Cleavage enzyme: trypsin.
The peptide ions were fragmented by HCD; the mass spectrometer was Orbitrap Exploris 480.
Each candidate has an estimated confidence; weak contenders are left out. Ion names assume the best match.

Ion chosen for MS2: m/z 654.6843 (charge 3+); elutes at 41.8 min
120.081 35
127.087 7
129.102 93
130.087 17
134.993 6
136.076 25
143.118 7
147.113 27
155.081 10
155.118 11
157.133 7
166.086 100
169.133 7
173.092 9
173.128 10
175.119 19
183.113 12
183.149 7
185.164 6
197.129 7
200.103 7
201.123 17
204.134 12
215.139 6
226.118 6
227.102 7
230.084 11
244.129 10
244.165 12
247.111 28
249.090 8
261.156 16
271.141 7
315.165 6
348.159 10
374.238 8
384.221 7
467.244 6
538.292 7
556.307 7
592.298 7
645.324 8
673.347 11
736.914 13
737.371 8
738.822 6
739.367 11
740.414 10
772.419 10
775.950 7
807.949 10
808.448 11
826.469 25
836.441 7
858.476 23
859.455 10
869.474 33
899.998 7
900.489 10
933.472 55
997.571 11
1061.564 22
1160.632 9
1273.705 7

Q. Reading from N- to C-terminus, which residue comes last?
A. Lysine, written K.

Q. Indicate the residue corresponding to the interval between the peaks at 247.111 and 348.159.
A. The gap is 101.048, which matches threonine (T), residue mass 101.048.

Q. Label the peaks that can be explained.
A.
| m/z | ion |
|---|---|
| 147.11 | y1 |
| 204.13 | y2 |
| 261.16 | y3 |
| 374.24 | y4 |
| 933.47 | y9 |
| 467.24 | y9^2+ |
| 1061.56 | y10 |
| 1160.63 | y11 |
| 1273.71 | y12 |
| 736.91 | y14^2+ |
| 807.95 | y16^2+ |
| 858.48 | y17^2+ |
| 247.11 | b2 |
| 348.16 | b3 |
| 129.10 | y1-H2O |
| 130.09 | y1-NH3 |
| 244.13 | y3-NH3 |
| 673.35 | y7-CH4SO |
| 772.42 | y8-CH4SO |
| 869.47 | y9-CH4SO |
| 997.57 | y10-CH4SO |
| 775.95 | y16-CH4SO^2+ |
| 826.47 | y17-CH4SO^2+ |
| 183.11 | b2-CH4SO |
| 271.14 | int(AAQ) |
| 315.17 | int(TAAA) |
| 384.22 | int(AAQL) |
| 808.45 | y16^2+ isotope |

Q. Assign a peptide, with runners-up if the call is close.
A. VM(+15.99)TAAAQLVKPVSM(+15.99)ELGGK (confidence 0.99)

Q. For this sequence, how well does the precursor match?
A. The calculated m/z equals 654.6848; accordingly, the error equals -0.8 ppm.

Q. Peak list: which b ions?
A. b2 and b3.

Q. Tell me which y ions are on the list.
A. y1, y2, y3, y4, y9, y10, y11, y12, y14, y16 and y17.